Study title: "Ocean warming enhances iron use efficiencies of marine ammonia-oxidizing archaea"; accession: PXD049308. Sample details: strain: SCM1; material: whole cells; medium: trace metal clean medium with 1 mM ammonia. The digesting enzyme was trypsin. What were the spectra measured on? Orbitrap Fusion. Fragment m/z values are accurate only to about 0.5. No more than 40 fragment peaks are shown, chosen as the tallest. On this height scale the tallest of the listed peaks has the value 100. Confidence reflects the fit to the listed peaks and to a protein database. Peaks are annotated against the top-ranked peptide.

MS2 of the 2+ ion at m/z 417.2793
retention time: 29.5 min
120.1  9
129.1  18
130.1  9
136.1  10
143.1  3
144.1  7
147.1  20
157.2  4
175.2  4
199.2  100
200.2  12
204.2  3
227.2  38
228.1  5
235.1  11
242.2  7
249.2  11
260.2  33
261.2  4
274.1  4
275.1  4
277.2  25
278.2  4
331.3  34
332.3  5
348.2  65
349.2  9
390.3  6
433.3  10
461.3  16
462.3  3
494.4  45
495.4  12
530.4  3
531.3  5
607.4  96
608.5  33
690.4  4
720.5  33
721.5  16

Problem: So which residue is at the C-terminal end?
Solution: Lysine, symbol K.

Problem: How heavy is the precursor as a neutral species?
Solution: Neutral mass: 832.544 Da; formula: (m/z − 1.00728) × 2.

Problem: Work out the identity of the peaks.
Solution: [(147.1, "y1"), (260.2, "y2"), (331.3, "y3"), (494.4, "y4"), (607.4, "y5"), (720.5, "y6"), (227.2, "b2"), (129.1, "y1-H2O"), (242.2, "y2-H2O"), (199.2, "a2"), (136.1, "immonium Y"), (495.4, "y4 iso1"), (608.5, "y5 iso1"), (721.5, "y6 iso1")]

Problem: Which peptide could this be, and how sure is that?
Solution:
#1 LLIYALK, probability 0.99

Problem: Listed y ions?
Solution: y1, y2, y3, y4, y5 and y6.

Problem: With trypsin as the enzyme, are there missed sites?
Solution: No missed sites.